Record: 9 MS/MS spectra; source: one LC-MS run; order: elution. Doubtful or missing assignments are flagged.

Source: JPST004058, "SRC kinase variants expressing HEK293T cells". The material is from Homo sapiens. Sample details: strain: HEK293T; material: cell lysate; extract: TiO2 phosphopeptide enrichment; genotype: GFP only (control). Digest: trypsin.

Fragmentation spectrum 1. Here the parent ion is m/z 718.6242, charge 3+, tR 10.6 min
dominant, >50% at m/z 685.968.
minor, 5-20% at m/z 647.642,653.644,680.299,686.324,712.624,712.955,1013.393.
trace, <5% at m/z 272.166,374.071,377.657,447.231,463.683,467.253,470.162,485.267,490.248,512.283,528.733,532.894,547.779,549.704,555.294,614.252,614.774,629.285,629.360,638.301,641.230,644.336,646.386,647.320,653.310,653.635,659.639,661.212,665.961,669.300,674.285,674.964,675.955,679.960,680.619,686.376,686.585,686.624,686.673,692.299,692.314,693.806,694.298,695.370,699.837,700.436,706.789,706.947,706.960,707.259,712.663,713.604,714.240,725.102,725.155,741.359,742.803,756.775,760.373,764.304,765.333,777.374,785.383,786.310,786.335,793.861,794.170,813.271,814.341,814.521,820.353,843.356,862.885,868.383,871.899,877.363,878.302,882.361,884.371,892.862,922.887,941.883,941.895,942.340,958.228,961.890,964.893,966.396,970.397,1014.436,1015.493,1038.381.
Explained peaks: 644.336 y5, 463.683 y7^2+ +S[Phospho]D, 549.704 y9^2+ +GD, 742.803 y12^2+ +EEK, 786.310 y13^2+ +S, 1013.393 y17^2+, 470.162 b4, 528.733 b9^2+, 813.271 b14^2+, 512.283 y4-17, 741.359 y6-18, 629.285 y11-98^2+, 693.806 y12-98^2+, 793.861 y14-98^2+, 877.363 y15-98^2+, 485.267 b5-98, 1015.493 b10-98, 706.789 b13-98^2+, 764.304 b14-98^2+, 892.862 b16-98^2+, 685.968 parent-98^3+, 712.624 parent-18^3+, 712.955 parent-17^3+
Matches:
1. KSSS[Phospho]ISEEKGDS[Phospho]DDEKPR | 0.70
2. KS[Phospho]SSISEEKGDS[Phospho]DDEKPR | 0.20
3. KSS[Phospho]SISEEKGDS[Phospho]DDEKPR | 0.05
The doubt is over which residue is modified.

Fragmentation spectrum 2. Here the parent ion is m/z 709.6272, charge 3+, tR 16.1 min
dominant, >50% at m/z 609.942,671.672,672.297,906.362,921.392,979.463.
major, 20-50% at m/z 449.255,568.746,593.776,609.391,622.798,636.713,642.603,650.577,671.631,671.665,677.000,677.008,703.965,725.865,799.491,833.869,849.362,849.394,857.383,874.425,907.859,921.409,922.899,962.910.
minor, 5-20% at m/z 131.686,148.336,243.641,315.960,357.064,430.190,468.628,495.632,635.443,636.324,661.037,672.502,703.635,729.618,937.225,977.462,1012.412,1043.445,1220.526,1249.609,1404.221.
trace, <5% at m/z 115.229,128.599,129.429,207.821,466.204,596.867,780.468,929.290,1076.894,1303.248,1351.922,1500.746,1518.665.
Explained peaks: 593.776 y10^2+, 906.362 y15^2+, 962.910 y16^2+ +L, 430.190 b4, 857.383 y15-98^2+, 703.635 parent-18^3+
Matches:
1. DSLNTS[Phospho]ENDSEHQTNVTR | 0.25
2. DSLNT[Phospho]SENDSEHQTNVTR | 0.15
3. DSLNTSENDSEHQT[Phospho]NVTR | 0.10
4. DSLNTSENDSEHQTNVT[Phospho]R | 0.05
The doubt is over which residue is modified.

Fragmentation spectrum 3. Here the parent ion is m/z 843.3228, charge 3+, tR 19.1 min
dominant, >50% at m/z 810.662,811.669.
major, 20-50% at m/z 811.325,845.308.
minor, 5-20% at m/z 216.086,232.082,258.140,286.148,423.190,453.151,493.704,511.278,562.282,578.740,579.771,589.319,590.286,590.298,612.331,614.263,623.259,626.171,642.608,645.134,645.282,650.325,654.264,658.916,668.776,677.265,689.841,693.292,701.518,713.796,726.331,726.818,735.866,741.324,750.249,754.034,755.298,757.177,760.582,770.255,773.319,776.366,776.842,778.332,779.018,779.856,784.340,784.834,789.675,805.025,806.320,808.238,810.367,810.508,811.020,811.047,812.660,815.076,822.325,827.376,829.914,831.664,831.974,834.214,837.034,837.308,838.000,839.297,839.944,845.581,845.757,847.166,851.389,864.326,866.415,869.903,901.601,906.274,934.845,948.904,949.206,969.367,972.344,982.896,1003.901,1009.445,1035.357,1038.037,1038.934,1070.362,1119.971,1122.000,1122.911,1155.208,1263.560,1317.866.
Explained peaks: 589.319 y5, 851.389 y7 +M[Oxidation]D, 726.331 y12^2+, 286.148 b2 +RE, 453.151 b3 +S[Phospho], 623.259 b5 +VA, 839.297 b14^2+, 1070.362 b18^2+, 864.326 b8-98, 810.662 parent-98^3+, 837.308 parent-18^3+
Matches:
1. RES[Phospho]VAS[Phospho]GDDRAEEDM[Oxidation]DEAIEK | 0.90
Chemical formula: C92H152N28O49P2S; Error: +0.3 ppm; Matched intensity: 15%; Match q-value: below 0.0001

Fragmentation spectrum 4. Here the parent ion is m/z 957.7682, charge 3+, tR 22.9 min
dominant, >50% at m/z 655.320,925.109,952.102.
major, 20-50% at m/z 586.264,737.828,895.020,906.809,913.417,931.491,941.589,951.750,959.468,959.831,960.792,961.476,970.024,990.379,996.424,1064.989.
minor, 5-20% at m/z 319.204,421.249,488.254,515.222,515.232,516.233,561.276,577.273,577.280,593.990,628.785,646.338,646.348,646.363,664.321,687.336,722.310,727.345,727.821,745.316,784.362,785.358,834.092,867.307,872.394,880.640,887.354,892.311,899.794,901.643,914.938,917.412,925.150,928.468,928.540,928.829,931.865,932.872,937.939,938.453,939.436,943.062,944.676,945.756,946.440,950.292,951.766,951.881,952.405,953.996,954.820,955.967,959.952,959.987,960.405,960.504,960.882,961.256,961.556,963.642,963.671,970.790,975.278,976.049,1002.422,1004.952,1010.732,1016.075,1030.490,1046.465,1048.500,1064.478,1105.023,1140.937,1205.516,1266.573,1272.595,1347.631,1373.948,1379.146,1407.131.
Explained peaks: 646.338 y6, 577.273 y10^2+, 913.417 y17^2+, 515.222 b5, 586.264 b6 +A, 917.412 b9 +PFS, 1046.465 b10 +E, 937.939 b18^2+, 1064.478 b21-98^2+, 925.109 parent-98^3+, 951.766 parent-18^3+, 952.102 parent-17^3+, 1064.989 b21-98^2+ isotope
Matches:
1. RGEGDAPFSEPGTTSTQRPSS[Phospho]PETATK | 0.70
2. RGEGDAPFSEPGTTSTQRPS[Phospho]SPETATK | 0.15
The doubt is over which residue is modified.

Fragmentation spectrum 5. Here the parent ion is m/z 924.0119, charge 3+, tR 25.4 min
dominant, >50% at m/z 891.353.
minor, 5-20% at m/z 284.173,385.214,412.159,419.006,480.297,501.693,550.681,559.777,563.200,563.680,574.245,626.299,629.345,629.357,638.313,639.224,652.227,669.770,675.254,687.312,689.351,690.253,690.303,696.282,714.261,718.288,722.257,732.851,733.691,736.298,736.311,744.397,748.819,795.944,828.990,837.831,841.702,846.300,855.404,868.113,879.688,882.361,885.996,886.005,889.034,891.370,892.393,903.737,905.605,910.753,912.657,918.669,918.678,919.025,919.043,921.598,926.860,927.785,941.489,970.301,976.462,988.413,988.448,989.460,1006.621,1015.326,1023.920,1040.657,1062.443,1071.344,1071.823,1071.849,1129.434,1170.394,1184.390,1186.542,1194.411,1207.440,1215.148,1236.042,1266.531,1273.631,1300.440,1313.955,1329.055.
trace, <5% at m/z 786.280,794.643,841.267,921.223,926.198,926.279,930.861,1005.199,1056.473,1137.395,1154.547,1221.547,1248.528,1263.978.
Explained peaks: 284.173 y2 +HK, 385.214 y3 +T, 629.345 y5 +ML, 736.298 y12^2+, 841.267 b7, 970.301 b8 +E, 1170.394 b10 +EA, 1071.344 b18^2+, 480.297 y4-18, 855.404 y7-17, 1056.473 y9-98, 687.312 y12-98^2+, 1184.390 b20-18^2+, 891.353 parent-98^3+, 1071.849 b18^2+ isotope
Matches:
1. DGDEKT[Phospho]DEEAEGPYS[Phospho]DNEMLTHK | 0.80
2. DGDEKT[Phospho]DEEAEGPY[Phospho]SDNEMLTHK | 0.10
The doubt is over which residue is modified.

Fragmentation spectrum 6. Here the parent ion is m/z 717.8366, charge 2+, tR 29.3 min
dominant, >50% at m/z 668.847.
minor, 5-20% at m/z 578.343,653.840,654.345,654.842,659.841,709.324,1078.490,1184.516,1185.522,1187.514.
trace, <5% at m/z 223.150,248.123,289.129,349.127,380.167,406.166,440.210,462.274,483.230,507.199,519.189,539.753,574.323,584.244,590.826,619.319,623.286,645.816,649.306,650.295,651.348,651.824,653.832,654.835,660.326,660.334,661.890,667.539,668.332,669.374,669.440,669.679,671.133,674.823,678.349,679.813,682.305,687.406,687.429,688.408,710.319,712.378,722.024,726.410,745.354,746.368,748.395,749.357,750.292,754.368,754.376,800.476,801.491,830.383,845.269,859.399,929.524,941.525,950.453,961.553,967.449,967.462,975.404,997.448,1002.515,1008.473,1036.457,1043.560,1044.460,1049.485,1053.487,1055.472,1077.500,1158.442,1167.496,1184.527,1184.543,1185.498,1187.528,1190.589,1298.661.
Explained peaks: 574.323 y5, 687.406 y6 +L, 800.476 y7 +L, 929.524 y8 +E, 1043.560 y9 +N, 590.826 y10^2+ +H, 975.404 b8, 650.295 b6-98, 1077.500 b10-98, 1158.442 b10-17, 1190.589 b11-98, 668.847 parent-98^2+, 709.324 parent-17^2+
Matches:
1. S[Phospho]SHNELLNAEIK | 0.80
2. SS[Phospho]HNELLNAEIK | 0.20
The doubt is over which residue is modified.

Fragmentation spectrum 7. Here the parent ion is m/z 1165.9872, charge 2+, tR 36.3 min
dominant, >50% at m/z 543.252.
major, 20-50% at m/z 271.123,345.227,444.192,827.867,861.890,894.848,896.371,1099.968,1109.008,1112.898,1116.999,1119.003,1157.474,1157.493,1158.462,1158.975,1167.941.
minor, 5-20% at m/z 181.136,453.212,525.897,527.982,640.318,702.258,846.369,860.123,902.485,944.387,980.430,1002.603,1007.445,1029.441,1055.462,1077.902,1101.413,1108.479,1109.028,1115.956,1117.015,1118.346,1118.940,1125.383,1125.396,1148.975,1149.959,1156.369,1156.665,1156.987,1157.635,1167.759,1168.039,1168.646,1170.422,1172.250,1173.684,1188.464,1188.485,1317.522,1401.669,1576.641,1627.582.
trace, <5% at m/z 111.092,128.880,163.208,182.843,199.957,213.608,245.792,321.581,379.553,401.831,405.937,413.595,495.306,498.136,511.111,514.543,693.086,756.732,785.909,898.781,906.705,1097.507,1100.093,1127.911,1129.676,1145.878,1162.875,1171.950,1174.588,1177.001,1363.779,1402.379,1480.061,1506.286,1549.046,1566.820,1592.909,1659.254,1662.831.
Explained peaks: 345.227 y3 +IGR, 1188.464 y10, 1317.522 y11 +E, 1576.641 y14 +TAS, 894.848 y16^2+ +PD, 944.387 y17^2+ +V, 444.192 b3 +QWE, 543.252 b4 +V, 640.318 b5 +P, 896.371 y8-17, 1116.999 parent-98^2+, 1156.987 parent-18^2+, 1157.474 parent-17^2+, 1157.493 parent-18^2+ isotope
Matches:
1. QWEVPDTASEC[Carbamidomethyl]DSLNSS[Phospho]IGR | 0.65
2. QWEVPDTASEC[Carbamidomethyl]DSLNS[Phospho]SIGR | 0.15
3. QWEVPDTASEC[Carbamidomethyl]DS[Phospho]LNSSIGR | 0.10
The doubt is over which residue is modified.

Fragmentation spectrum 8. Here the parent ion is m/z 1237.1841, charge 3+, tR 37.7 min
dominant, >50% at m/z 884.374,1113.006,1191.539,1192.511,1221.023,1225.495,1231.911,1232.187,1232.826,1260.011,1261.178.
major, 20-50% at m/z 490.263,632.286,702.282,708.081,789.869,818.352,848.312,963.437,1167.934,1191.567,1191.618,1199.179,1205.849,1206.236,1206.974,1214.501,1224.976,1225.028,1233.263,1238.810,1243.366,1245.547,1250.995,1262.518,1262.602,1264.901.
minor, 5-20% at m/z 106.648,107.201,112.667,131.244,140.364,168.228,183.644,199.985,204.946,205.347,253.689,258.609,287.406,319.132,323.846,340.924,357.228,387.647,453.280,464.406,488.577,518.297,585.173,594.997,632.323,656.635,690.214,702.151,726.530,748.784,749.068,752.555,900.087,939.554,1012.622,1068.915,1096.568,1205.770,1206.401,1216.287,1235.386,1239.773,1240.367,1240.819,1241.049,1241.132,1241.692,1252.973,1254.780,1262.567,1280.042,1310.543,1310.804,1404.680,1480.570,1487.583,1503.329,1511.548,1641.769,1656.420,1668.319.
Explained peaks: 490.263 y4, 963.437 y8, 1191.539 y10 +PM, 1262.567 y11 +A, 1221.023 y21^2+, 1487.583 b13, 1167.934 b20^2+, 1260.011 b22^2+ +IA, 818.352 y7-17, 1245.547 y11-17, 1250.995 b22-18^2+
Matches:
1. ES[Phospho]IAESKSPEMSMQEDC[Carbamidomethyl]ISDIAPMQTDEQTNK | 0.30
2. ESIAESKS[Phospho]PEMSMQEDC[Carbamidomethyl]ISDIAPMQTDEQTNK | 0.20
3. ESIAES[Phospho]KSPEMSMQEDC[Carbamidomethyl]ISDIAPMQTDEQTNK | 0.10
The doubt is over which residue is modified.

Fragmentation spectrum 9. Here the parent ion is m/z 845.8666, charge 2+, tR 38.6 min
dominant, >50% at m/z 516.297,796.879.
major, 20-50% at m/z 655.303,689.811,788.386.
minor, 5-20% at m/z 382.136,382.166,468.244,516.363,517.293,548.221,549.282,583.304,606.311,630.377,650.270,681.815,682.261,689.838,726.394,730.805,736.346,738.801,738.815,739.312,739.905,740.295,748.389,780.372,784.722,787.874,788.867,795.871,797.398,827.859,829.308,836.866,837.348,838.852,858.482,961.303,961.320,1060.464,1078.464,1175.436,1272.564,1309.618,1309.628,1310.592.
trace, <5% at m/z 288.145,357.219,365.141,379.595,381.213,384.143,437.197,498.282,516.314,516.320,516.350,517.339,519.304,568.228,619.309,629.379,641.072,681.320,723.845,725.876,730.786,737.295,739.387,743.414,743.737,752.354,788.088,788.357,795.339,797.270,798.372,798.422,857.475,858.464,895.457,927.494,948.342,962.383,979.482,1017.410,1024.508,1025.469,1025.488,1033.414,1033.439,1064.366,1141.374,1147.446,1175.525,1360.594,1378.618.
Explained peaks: 516.297 y4, 629.379 y5 +I, 743.414 y6 +N, 857.475 y7 +N, 1309.618 y11, 655.303 y11^2+, 738.801 y12^2+ +S[Phospho], 795.339 y13^2+ +I, 382.136 b3 +TIS[Phospho], 1175.436 b10, 498.282 y4-18, 726.394 y6-17, 606.311 y11-98^2+, 1378.618 y12-98, 689.811 y12-98^2+, 381.213 b4-98, 468.244 b5-98, 548.221 b5-18, 1147.446 a10, 796.879 parent-98^2+, 836.866 parent-18^2+, 837.348 parent-17^2+, 858.482 y7 isotope
Matches:
1. TIS[Phospho]PSTS[Phospho]NNIPLMR | 0.55
2. TIS[Phospho]PST[Phospho]SNNIPLMR | 0.25
3. TIS[Phospho]PS[Phospho]TSNNIPLMR | 0.15
The doubt is over which residue is modified.